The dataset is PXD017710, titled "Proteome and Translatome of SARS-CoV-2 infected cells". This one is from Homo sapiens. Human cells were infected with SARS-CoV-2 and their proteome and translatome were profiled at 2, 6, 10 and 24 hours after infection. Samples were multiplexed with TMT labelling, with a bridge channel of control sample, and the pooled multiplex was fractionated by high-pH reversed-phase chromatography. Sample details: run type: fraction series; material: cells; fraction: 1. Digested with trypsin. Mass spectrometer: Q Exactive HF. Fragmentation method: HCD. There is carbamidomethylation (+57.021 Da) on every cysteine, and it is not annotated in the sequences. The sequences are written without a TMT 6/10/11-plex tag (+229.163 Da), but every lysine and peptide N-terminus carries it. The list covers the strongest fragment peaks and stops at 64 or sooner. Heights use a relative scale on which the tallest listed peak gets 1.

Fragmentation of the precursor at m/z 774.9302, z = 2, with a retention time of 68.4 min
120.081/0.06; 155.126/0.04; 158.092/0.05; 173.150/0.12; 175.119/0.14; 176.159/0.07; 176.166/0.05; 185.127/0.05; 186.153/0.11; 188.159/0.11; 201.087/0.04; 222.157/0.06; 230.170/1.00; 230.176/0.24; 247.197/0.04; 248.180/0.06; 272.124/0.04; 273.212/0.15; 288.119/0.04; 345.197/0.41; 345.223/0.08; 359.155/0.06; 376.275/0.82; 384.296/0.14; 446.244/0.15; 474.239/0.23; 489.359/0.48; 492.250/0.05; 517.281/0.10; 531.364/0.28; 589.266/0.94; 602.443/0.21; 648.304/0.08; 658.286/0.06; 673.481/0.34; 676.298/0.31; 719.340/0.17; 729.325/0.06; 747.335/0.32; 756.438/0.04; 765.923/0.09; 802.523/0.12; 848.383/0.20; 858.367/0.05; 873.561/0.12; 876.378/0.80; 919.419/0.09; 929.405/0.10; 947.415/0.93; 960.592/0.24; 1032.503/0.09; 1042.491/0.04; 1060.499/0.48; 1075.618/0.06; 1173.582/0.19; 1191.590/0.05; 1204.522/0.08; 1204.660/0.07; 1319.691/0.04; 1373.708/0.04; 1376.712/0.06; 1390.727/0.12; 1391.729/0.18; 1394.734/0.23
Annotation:
mz,ion
376.28,y1
489.36,y2
602.44,y3
673.48,y4
802.52,y5
873.56,y6
960.59,y7
1075.62,y8
1204.66,y9
345.20,b1
474.24,b2
589.27,b3
676.30,b4
747.34,b5
876.38,b6
947.42,b7
1060.50,b8
1173.58,b9
658.29,b4-H2O
729.33,b5-H2O
858.37,b6-H2O
929.41,b7-H2O
1042.49,b8-H2O
446.24,a2
648.30,a4
719.34,a5
848.38,a6
919.42,a7
1032.50,a8
765.92,prec-H2O(2+)
185.13,internal AL
201.09,internal AE
272.12,internal AEA
288.12,internal SAE
359.16,internal SAEA
230.17,cleaved tag
Plausible peptides:
  DEDSAEALLK 99%
Modified residues: only the fixed ones | Elemental formula: C61[13C]8H115N13[15N]2O24 | Calculated mass: 1547.8448 Da | Error: +0.6 ppm | Share of listed intensity explained: 77% | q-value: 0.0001 | Observed mass: 1547.846 Da | Order not fixed by the main ion series: none